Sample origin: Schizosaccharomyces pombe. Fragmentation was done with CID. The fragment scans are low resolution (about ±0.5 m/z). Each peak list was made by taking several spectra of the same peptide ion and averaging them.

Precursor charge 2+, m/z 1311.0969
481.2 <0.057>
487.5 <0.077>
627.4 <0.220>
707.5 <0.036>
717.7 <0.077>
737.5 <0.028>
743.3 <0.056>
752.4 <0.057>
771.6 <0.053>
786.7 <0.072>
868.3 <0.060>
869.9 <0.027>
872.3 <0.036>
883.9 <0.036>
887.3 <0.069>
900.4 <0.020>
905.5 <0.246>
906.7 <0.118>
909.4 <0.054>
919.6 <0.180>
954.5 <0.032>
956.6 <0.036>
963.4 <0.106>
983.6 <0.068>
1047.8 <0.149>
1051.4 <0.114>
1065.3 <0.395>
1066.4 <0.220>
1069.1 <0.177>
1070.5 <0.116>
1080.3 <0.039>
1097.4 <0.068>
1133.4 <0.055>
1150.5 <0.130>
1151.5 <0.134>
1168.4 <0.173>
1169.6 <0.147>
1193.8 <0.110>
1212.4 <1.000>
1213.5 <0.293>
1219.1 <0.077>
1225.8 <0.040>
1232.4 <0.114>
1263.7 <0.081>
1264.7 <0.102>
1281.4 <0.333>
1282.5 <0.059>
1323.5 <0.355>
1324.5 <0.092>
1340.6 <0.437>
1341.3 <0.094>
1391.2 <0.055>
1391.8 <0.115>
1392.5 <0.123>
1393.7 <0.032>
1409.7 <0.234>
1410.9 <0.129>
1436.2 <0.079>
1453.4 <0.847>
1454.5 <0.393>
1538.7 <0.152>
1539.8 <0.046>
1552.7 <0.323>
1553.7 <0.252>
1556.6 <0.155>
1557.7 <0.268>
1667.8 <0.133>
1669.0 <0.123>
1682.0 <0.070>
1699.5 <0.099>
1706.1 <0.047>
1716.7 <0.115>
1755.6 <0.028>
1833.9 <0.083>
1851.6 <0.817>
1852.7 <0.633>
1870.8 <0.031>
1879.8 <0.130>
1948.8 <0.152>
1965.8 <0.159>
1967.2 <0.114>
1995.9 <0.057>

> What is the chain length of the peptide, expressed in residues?
22 residues long.

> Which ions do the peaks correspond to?
627.4  y5
905.5  y7 +YD
1065.3  y8 +C[+57.0215]
1212.4  y9 +F
1340.6  y10 +Q
1453.4  y11 +L
1552.7  y12 +V
1667.8  y13 +D
1851.6  y15 +PS
1965.8  y16 +N
983.6  y16++
1047.8  y17++ +Q
1219.1  y20++ +VDE
954.5  b9
1168.4  b11 +DV
1281.4  b12 +L
1409.7  b13 +Q
1556.6  b14 +F
1716.7  b15 +C[+57.0215]
1879.8  b16 +Y
887.3  y7-H2O
1323.5  y10-NH3
1948.8  y16-NH3
752.4  b7-H2O
1051.4  b10-H2O
1150.5  b11-H2O
1151.5  b11-NH3
1263.7  b12-H2O
1392.5  b13-NH3
1538.7  b14-H2O
1066.4  y8 iso1
1213.5  y9 iso1
1282.5  b12 iso1
1324.5  y10-NH3 iso1
1393.7  b13-NH3 iso1
1454.5  y11 iso1
1539.8  b14-H2O iso1
1553.7  y12 iso1
1669.0  y13 iso1
1852.7  y15 iso1

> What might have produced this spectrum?
ALVDEQNPSDVLQFC[+57.0215]YDFFGEK, confident

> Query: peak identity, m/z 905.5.
Ion: y7. m/z: 905.5. Corresponds to the last 7 residues (YDFFGEK), charge 1+.

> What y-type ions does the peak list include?
y5, y7, y8, y9, y10, y11, y12, y13, y15, y16, y17 and y20.

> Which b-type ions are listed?
b9, b11, b12, b13, b14, b15 and b16.

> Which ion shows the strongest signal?
It is y9 at m/z 1212.4: the last 9 residues (FCYDFFGEK), charge 1+.